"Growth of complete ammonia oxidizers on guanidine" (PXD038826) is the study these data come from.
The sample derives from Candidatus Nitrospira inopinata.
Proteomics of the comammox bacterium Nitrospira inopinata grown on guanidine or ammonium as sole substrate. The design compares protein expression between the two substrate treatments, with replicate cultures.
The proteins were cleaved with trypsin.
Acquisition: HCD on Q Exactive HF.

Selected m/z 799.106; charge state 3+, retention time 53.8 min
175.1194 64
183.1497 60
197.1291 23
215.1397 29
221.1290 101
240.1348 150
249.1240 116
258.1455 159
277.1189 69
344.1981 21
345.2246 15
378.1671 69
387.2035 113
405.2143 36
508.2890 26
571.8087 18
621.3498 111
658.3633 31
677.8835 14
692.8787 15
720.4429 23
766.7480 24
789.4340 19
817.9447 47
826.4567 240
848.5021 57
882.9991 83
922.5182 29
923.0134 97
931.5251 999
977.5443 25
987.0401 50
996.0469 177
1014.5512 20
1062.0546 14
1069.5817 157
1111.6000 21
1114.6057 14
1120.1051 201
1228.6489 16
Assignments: y1 at 175.1194 | y3 at 345.2246 | y4 at 508.2890 | y6 at 720.4429 | y7 at 848.5021 | y8 at 977.5443 | y9 at 1114.6057 | y10 at 1228.6489 | y11++ at 692.8787 | y14++ at 826.4567 | y15++ at 882.9991 | y16++ at 931.5251 | y17++ at 996.0469 | y18++ at 1069.5817 | y19++ at 1120.1051 | b2 at 258.1455 | b3 at 405.2143 | y13-NH3++ at 789.4340 | y14-NH3++ at 817.9447 | y16-H2O++ at 922.5182 | y16-NH3++ at 923.0134 | y17-H2O++ at 987.0401 | y19-NH3++ at 1111.6000 | b2-H2O at 240.1348 | b3-H2O at 387.2035 | internal TF-CO at 221.1290 | internal TF at 249.1240 | internal FE at 277.1189 | internal TFE at 378.1671
Peptide candidates:
#1 [Carbamyl]-ITFEPIGPIRNHEQVLYGLR [0.85]
#2 another sequence or form [0.15]
Modified residues: carbamylation on the N-terminus; Molecular formula: C109H171N31O30; Theoretical neutral mass: 2394.2808 Da; Cleavages seen: 15 of 19; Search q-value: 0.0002; From protein: THAP4-like heme-binding domain-containing protein (NITINOP_2014, A0A0S4KV24); Protein's organism: Candidatus Nitrospira; Observed mass: 2394.296 Da; Order not fixed by the main ion series: G7-I9, V15-L16, G18-L19